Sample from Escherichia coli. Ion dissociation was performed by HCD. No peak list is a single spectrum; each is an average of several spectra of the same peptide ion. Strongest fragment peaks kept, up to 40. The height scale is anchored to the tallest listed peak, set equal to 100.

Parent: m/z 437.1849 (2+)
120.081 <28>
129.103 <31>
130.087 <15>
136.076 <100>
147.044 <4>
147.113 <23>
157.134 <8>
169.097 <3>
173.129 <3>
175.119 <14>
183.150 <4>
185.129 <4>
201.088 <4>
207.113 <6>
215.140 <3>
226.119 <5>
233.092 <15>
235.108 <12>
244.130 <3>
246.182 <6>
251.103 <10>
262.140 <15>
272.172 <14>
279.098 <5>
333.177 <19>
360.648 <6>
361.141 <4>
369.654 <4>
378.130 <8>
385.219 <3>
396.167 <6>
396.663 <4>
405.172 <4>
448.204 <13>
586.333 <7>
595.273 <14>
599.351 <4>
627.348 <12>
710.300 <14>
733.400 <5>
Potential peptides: {"YDFDADK": "near certain"}
Mods: none | Formula: C39H52N8O15 | Calculated monoisotopic mass: 872.3552 Da | Explained intensity: 65%
What each peak is:
y1 147.113
y2 262.140
y3 333.177
y4 448.204
y5 595.273
y6 710.300
b2 279.098
y1-18 129.103
y1-17 130.087
y2-18 244.130
a2 251.103
int(DFD) 378.130
Imm-F 120.081
Imm-Y 136.076